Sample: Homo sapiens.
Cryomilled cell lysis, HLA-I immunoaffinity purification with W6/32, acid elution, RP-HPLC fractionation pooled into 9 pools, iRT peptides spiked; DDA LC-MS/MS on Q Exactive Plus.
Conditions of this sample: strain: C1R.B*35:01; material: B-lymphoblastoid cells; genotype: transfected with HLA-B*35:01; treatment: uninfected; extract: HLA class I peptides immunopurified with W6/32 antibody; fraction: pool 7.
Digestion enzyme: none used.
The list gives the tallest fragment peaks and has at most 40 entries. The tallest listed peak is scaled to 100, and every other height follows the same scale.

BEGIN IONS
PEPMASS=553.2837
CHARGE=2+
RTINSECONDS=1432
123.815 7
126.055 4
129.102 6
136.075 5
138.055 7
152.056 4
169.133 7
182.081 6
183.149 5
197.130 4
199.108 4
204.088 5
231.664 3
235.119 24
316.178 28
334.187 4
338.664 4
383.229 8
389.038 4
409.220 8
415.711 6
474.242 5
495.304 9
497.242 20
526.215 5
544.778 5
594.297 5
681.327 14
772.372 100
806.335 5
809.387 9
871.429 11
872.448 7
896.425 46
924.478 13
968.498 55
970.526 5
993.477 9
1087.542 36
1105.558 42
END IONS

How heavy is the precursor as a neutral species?
The neutral mass is 1104.553 Da, from (m/z − 1.00728) × 2.

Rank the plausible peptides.
HPVPHEARY - secure, 99%

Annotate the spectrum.
182.081 y1
409.220 y3
772.372 y6
968.498 y8
235.119 b2
334.187 b3
924.478 b8
316.178 b3-18
1105.558 precursor
169.133 internal-PV-28
197.130 internal-PV
136.075 Y immonium
Likely interfering peptide: LPSQSQQRY (2+), giving y4 594.297, y5 681.327, y6 809.387, y7 896.425, y8 993.477